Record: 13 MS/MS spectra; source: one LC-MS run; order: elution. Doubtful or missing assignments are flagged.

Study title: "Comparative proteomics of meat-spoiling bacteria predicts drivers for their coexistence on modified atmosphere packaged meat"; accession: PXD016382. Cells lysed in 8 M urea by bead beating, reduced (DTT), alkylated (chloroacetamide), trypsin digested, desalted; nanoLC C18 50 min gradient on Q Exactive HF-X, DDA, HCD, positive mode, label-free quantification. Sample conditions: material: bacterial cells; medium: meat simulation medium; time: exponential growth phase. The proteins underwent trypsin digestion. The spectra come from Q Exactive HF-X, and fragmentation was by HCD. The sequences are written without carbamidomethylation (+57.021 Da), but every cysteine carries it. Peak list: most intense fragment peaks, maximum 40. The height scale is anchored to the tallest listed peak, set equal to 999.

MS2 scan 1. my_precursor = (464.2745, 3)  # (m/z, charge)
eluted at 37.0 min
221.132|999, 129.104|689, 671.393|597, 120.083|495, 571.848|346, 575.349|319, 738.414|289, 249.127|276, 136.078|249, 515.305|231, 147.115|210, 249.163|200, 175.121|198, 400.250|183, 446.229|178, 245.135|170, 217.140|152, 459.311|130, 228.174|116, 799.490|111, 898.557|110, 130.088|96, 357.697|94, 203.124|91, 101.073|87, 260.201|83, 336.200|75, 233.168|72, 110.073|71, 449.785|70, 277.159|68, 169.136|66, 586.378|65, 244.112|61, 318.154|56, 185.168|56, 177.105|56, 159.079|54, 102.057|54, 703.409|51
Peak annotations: y1 +R at 175.121; y4 +GVK at 459.311; y6 +PD at 671.393; y6^2+ at 336.200; y7 +K at 799.490; y7^2+ at 400.250; y8 +V at 898.557; y8^2+ at 449.785; y9^2+ +M at 515.305; y10^2+ +I at 571.848; b2 +TF at 249.127; a2 at 221.132; internal IM-CO at 217.140; internal VK at 228.174; internal IM at 245.135; immonium F at 120.083
Proposed peptide: TFIMVKPDGVKR - 99%
Formula: C63H107N17O16S | Theoretical neutral mass: 1389.7802 Da | Mass error: +15.4 ppm

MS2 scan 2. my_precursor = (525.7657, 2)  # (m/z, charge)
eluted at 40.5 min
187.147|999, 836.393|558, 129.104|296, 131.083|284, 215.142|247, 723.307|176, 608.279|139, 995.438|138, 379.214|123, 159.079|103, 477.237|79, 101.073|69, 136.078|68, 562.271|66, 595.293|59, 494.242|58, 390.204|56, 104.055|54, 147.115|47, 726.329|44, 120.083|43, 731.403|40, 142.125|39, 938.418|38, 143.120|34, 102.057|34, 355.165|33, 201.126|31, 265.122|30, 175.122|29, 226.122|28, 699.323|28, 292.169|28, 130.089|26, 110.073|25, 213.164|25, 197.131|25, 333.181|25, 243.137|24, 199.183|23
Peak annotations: y1 +K at 147.115; y3 +GE at 333.181; y4 +G at 390.204; y5 +S at 477.237; y6 +M at 608.279; y7 +D at 723.307; y8 +L at 836.393; b2 +TI at 215.142; y1-H2O at 129.104; y1-NH3 at 130.089; b2-H2O at 197.131; a2 at 187.147; immonium E at 102.057; immonium M at 104.055
Proposed peptide: TILDMSGGEK - 90%
Formula: C43H75N11O17S | Theoretical neutral mass: 1049.5063 Da | Mass error: +10.0 ppm
Further peaks fit a co-eluting peptide: SAEYKGPDMTDFGR [z=3] - b2 at 159.079; y1 at 175.122; y3 at 379.214; y4 at 494.242; y5 at 595.293; y6 at 726.329; y8 at 938.418; y9 at 995.438

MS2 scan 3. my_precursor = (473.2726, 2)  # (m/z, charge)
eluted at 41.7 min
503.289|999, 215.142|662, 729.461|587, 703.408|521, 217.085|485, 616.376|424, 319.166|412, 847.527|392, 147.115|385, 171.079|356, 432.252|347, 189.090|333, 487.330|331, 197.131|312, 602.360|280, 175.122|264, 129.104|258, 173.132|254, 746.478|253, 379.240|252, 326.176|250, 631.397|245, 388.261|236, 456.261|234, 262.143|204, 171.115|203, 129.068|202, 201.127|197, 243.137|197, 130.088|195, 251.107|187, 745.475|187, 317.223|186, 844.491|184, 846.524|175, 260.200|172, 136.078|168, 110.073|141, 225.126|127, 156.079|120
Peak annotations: y1 +K at 147.115; y2 +I at 260.200; y3 +G at 317.223; y4 +A at 388.261; y5 +V at 487.330; y6 +E at 616.376; y7 +L at 729.461; y8 +D at 844.491; b2 +TD at 217.085; y1-H2O at 129.104; y1-NH3 at 130.088; a2 at 189.090
Proposed peptide: TDLEVAGIK - 99%
Formula: C41H72N10O15 | Theoretical neutral mass: 944.5179 Da | Mass error: +13.5 ppm
Further peaks fit a co-eluting peptide: ELTVALGDK [z=2] - b2 at 243.137; y2 at 262.143; y3 at 319.166; y4 at 432.252; y5 at 503.289; y6 at 602.360; y7 at 703.408

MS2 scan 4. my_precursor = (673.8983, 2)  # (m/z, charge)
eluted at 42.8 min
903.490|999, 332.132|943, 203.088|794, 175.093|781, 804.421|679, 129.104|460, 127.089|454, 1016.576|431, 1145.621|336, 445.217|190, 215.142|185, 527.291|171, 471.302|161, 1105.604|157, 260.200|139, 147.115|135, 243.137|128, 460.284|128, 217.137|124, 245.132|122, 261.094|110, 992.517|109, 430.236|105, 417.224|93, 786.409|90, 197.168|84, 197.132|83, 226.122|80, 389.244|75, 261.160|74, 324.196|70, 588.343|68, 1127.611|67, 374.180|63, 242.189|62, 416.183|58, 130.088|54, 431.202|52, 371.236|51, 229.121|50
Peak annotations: y1 +K at 147.115; y2 +N at 261.160; y4 +PL at 471.302; y9 at 992.517; y10 +I at 1105.604; b2 +KI at 242.189; y1-H2O at 129.104; y1-NH3 at 130.088; b8-NH3^2+ at 430.236
Proposed peptide: KIIADSFTPLNK - 90%
Formula: C62H103N15O18 | Theoretical neutral mass: 1345.7606 Da | Mass error: +15.9 ppm
Further peaks fit a co-eluting peptide: AMEIVESQAELK [z=2] - b2 at 203.088; y2 at 260.200; b3 at 332.132; y3 at 389.244; b4 at 445.217; y4 at 460.284; y5 at 588.343; y7 at 804.421; y8 at 903.490; y9 at 1016.576; y10 at 1145.621

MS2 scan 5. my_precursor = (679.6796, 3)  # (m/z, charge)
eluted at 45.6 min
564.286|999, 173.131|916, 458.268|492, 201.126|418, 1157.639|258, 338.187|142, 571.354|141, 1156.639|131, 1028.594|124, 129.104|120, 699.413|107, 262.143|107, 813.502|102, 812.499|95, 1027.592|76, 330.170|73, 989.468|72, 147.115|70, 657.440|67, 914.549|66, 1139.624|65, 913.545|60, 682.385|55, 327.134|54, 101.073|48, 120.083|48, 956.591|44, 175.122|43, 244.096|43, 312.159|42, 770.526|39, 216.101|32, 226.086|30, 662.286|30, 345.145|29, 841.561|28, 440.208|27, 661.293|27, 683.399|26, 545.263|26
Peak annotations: y1 +R at 175.122; y9 at 989.468; y4-NH3^2+ at 216.101; y6-NH3^2+ at 345.145; immonium F at 120.083
Proposed peptide: FPDTAAFAVKPVSEEGSER - 60%

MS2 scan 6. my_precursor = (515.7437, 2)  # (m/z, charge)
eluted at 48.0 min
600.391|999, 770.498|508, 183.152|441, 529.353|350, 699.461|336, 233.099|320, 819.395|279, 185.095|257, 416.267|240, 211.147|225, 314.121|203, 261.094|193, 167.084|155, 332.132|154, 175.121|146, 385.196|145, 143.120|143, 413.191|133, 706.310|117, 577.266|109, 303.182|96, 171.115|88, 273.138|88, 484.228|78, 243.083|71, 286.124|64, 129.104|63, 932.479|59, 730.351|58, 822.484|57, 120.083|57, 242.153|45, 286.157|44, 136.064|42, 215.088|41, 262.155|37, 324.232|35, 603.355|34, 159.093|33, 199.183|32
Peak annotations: y6 at 730.351; a2 at 273.138; immonium F at 120.083; immonium W at 159.093
Proposed peptide: NWFDAYSK - 60%

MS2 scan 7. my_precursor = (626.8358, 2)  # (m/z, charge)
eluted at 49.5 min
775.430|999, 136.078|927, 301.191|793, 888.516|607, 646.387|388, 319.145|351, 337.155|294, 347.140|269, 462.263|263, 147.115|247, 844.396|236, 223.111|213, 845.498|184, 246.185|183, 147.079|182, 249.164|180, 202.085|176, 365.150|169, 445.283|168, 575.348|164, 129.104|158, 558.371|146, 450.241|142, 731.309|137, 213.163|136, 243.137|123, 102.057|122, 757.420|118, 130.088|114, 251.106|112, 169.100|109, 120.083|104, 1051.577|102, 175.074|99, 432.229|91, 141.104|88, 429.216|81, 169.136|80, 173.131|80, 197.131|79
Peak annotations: y1 +K at 147.115; y2 +V at 246.185; y4 +SE at 462.263; y5 +L at 575.348; y6 +A at 646.387; y7 +E at 775.430; y8 +I at 888.516; y9 +Y at 1051.577; b3 +GGS at 202.085; b4 +Y at 365.150; y1-H2O at 129.104; y1-NH3 at 130.088; y7-H2O at 757.420; b4-H2O at 347.140; a4 at 337.155; internal SY-CO at 223.111; internal IE at 243.137; internal SY at 251.106; immonium E at 102.057; immonium Y at 136.078
Proposed peptide: GGSYIEALSEVK - 99%
Formula: C55H89N13O20 | Theoretical neutral mass: 1251.6347 Da | Mass error: +17.8 ppm

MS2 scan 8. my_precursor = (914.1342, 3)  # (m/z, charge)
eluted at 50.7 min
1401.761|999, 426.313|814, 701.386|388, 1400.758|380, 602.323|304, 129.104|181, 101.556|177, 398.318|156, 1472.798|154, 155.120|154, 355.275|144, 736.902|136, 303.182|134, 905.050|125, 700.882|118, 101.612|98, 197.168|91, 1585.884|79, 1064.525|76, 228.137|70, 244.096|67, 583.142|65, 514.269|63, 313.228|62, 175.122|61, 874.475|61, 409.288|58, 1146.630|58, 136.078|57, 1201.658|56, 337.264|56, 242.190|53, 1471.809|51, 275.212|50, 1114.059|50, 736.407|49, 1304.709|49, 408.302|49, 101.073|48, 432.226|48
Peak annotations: y2 +KK at 275.212; y5 +PDD at 602.323; y6 +V at 701.386; y19^2+ at 1064.525; y20^2+ +V at 1114.059; b5 at 514.269; y1-H2O at 129.104; immonium Q at 101.073; immonium Y at 136.078
Proposed peptide: GTQNLVGLYTEDTNGDVYVVPDDKK - 60%
Further peaks fit a co-eluting peptide: KLLAPGTTAVTELVEQR [z=2] - y1 at 175.122; b2 at 242.190; y2 at 303.182; b3 at 355.275; b4 at 426.313; y3 at 432.226; y7 at 874.475; y13 at 1400.758

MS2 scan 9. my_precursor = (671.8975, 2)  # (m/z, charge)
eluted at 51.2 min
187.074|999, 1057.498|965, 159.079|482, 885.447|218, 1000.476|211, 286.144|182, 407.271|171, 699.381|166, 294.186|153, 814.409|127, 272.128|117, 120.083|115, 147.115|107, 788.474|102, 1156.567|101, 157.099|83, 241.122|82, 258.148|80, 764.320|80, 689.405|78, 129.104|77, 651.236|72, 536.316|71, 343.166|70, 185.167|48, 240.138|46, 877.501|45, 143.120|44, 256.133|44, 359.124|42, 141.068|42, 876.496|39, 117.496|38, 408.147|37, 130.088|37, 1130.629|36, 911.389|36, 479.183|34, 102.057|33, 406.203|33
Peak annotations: y7 at 689.405; y8 +V at 788.474; y11 +DNI at 1130.629; a2 at 185.167
Proposed peptide: LVDNIVGGLSTVR - 90%
Formula: C58H103N17O19 | Theoretical neutral mass: 1341.7616 Da | Mass error: +14.0 ppm

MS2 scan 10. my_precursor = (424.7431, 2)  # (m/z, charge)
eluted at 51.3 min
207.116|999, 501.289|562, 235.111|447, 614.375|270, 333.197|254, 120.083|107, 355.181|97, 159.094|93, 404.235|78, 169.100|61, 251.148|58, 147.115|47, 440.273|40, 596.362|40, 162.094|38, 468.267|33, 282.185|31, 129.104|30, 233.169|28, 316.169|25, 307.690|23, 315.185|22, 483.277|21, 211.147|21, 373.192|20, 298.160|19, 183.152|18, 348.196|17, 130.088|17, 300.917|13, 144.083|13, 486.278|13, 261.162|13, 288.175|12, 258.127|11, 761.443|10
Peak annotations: y1 +K at 147.115; y2 +W at 333.197; y3 +A at 404.235; y4 +P at 501.289; y4^2+ at 251.148; y5 +L at 614.375; y5^2+ at 307.690; y6 +F at 761.443; b2 +SF at 235.111; b3 +L at 348.196; y1-H2O at 129.104; y1-NH3 at 130.088; y2-H2O at 315.185; y2-NH3 at 316.169; y4-H2O at 483.277; a2 at 207.116; internal PA at 169.100; internal LP-CO at 183.152; internal LP at 211.147; internal FL-CO at 233.169; internal AW at 258.127; internal FL at 261.162; internal LPA at 282.185; internal PAW at 355.181; internal LPAW at 468.267; immonium F at 120.083; immonium W at 159.094
Proposed peptide: SFLPAWK - 99%
Formula: C43H61N9O9 | Theoretical neutral mass: 847.4592 Da | Mass error: +14.6 ppm

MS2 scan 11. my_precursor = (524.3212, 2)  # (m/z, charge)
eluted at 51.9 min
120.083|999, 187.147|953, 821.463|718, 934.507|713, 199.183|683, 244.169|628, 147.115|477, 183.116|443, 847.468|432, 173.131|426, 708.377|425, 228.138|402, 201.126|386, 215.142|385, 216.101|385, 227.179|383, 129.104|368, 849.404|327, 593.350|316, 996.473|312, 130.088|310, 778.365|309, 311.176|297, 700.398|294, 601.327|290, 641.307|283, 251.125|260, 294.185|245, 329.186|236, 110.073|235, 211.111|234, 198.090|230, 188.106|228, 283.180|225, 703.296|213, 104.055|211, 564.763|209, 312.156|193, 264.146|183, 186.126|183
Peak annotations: y5 at 593.350; y6 +D at 708.377; y7 +L at 821.463; b2 +IL at 227.179; a2 at 199.183
Proposed peptide: ILLDAYAIR - 90%
Formula: C49H82N12O13 | Theoretical neutral mass: 1046.6124 Da | Mass error: +14.7 ppm

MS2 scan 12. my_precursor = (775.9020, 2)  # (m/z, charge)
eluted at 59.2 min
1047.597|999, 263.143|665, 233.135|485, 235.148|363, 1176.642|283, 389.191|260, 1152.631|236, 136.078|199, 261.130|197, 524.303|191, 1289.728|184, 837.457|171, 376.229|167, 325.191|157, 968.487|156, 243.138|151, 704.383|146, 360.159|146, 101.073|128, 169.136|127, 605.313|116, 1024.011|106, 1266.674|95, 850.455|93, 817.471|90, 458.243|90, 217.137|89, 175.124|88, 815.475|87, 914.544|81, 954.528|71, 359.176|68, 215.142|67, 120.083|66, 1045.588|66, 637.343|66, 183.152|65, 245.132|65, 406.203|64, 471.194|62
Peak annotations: y7 at 815.475; y8 +V at 914.544; y9 +M at 1045.588
Proposed peptide: TTSSEMVDVLEAIR - 60%

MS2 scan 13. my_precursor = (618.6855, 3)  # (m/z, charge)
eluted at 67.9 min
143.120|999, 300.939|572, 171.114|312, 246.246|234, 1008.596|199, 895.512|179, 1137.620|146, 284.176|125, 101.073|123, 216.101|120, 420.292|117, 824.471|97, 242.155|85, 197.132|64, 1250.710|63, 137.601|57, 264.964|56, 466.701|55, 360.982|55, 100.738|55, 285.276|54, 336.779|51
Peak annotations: y2 +HK at 284.176; y7 at 824.471; y8 +A at 895.512; y9 +L at 1008.596; y10 +E at 1137.620; y11 +L at 1250.710; b2 +GI at 171.114; b3 +A at 242.155; a2 at 143.120; internal SQ at 216.101; immonium Q at 101.073
Proposed peptide: GIASQFLELAENLAIHK - 90%
Formula: C84H136N22O25 | Theoretical neutral mass: 1853.0047 Da | Mass error: +16.1 ppm